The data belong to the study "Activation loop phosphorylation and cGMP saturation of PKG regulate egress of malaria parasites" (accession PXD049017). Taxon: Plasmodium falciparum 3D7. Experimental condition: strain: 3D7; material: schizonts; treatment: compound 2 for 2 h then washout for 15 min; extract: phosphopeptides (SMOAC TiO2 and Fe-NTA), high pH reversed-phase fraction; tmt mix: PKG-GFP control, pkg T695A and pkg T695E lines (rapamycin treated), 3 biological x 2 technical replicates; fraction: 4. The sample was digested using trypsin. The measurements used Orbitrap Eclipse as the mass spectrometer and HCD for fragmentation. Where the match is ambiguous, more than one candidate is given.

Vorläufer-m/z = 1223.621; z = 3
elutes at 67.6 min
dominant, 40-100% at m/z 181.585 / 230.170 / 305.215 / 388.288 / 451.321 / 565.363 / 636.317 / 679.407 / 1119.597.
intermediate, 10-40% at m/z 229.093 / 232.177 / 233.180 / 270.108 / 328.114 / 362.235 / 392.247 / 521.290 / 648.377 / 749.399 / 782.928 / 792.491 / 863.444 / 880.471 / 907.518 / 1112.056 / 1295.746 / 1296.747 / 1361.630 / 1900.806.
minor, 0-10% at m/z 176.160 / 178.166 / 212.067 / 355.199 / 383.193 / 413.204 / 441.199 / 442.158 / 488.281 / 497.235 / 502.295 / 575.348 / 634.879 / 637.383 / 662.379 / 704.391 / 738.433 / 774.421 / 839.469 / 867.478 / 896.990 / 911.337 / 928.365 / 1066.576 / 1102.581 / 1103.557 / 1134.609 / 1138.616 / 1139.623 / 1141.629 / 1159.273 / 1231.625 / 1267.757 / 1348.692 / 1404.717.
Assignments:
451.321 y(1)
565.363 y(2)
679.407 y(3)
792.491 y(4)
907.518 y(5)
1119.597 y(7)
392.247 b(1)
521.290 b(2)
636.317 b(3)
749.399 b(4)
863.444 b(5)
1295.746 b(6)
648.377 b(6) 2+
782.928 b(9) 2+
839.469 b(10) 2+
1112.056 b(15) 2+
662.379 y(3)-NH3
1102.581 y(7)-NH3
774.421 b(9)-NH3 2+
1267.757 a(6)
229.093 int. NN
270.108 int. PGD
328.114 int. PDD
383.193 int. PGDI
441.199 int. PDDI
442.158 int. NPDD
497.235 int. PGDIN
305.215 tag ion
1296.747 b(6) M+1
Rank 1: [TMTpro]-SEDINK[TMTpro]PGDINNSDDVNNPDDINNK[TMTpro], 99%
Theoretical neutral mass: 3667.8383 Da; From protein: Protein CAF40, putative (PF3D7_0507600, Q8I427); Position in protein: 76-100; Organism: Plasmodium falciparum; Neutral mass: 3667.841 Da